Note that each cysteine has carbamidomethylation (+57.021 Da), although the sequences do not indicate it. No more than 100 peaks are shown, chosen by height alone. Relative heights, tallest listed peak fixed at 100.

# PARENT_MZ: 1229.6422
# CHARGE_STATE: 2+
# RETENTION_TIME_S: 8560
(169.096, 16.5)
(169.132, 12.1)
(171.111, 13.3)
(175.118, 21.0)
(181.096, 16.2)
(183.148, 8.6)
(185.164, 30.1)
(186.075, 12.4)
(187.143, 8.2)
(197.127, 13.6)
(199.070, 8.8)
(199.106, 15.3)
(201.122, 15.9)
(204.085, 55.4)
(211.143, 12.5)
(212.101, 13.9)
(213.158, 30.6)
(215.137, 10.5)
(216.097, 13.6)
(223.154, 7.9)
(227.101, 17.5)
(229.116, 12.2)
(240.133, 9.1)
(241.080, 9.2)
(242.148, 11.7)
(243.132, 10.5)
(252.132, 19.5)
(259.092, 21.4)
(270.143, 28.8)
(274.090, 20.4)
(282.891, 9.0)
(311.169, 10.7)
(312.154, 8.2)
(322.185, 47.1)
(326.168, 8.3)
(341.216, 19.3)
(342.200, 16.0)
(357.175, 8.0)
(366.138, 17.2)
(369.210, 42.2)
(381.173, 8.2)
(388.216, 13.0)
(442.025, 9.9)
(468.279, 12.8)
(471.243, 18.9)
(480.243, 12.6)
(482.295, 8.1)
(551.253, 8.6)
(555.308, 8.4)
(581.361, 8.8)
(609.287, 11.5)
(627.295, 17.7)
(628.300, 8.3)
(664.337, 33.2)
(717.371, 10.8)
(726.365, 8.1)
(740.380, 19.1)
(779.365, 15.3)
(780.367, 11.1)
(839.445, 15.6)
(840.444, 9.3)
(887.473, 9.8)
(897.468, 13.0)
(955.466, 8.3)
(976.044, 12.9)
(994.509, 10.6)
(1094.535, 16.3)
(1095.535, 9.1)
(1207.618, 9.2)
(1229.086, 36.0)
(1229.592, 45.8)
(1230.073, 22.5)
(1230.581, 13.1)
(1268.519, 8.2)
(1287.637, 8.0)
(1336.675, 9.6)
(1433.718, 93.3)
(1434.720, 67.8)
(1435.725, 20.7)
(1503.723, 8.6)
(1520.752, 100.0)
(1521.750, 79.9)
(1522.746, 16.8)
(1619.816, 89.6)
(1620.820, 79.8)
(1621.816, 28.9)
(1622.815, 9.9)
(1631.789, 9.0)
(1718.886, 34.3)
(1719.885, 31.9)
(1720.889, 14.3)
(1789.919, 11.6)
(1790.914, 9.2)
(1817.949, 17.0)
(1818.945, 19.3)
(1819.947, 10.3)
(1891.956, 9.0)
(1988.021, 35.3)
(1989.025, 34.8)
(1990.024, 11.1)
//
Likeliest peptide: IVEEPTAVVSPEITTIDLNDFR
Probability: 0.99
Formula: C109H176N26O38; Calculated monoisotopic mass: 2457.2639 Da; Precursor mass error: +2.4 ppm; Backbone bonds with an ion: 16 of 21; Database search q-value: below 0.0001
Marked peaks: 1520.752 = y13; 1433.718 = y12; 1619.816 = y14; 1521.750 = y13 iso1; 1620.820 = y14 iso1; 1434.720 = y12 iso1; 322.185 = y2; 369.210 = internal-PTAV; 1988.021 = y18; 1989.025 = y18 iso1; 1718.886 = y15; 664.337 = y5; 1719.885 = y15 iso1; 213.158 = b2; 185.164 = a2; 1621.816 = y14 iso2; 270.143 = internal-PTA; 259.092 = internal-EE; 175.118 = y1; 1435.725 = y12 iso2; 252.132 = internal-PTA-H2O; 740.380 = b7; 471.243 = b4; 227.101 = internal-EP; 1522.746 = y13 iso2; 1094.535 = y9; 181.096 = internal-PT-H2O; 342.200 = b3; 201.122 = internal-VE-CO; 839.445 = b8; 199.106 = internal-PT; 779.365 = y6; 1720.889 = y15 iso2; 197.127 = internal-IT-H2O; 171.111 = internal-AV; 468.279 = internal-PTAVV; 229.116 = internal-VE; 1789.919 = y16; 1990.024 = y18 iso2; 780.367 = y6 iso1; 994.509 = y18(2+); 215.137 = internal-IT; 243.132 = internal-EI; 1622.815 = y14 iso3; 1336.675 = y11; 840.444 = b8 iso1; 1207.618 = y10; 1790.914 = y16 iso1; 241.080 = internal-EE-H2O; 1095.535 = y9 iso1; 551.253 = y4; 1503.723 = y13-NH3; 555.308 = internal-PTAVVS; 187.143 = internal-IT-CO

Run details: The sample derives from Sparus aurata. The proteins underwent trypsin digestion. The peptides were measured on Q Exactive.